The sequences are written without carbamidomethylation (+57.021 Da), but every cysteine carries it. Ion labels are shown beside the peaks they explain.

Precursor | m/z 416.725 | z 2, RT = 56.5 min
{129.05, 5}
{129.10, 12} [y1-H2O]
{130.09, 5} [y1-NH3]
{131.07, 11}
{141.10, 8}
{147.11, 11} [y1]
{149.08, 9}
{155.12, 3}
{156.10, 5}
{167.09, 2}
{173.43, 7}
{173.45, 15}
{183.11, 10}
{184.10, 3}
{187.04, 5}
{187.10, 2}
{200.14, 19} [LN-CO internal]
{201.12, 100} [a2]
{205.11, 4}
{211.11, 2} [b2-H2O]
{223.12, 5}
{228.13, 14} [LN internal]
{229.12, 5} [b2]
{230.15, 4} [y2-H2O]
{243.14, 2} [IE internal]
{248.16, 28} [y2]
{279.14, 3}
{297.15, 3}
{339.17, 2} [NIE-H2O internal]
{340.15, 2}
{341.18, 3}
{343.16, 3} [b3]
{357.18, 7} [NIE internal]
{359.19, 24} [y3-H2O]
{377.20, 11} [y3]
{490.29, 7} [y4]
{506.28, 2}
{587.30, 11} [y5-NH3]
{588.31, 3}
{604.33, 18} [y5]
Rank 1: DLNIETK, probability 98%
Modifications: none | Calculated monoisotopic mass: 831.4338 Da | Explained intensity: 72% | Backbone bonds with an ion: 5 of 6 | Protein: Tudor domain-containing protein 6 (Tdrd6, P61407) | Position in protein: 1760-1766 | Residues whose order the peaks leave open: D1-L2

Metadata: Source species: Mus musculus. Enzyme: trypsin. The fragments were produced by HCD.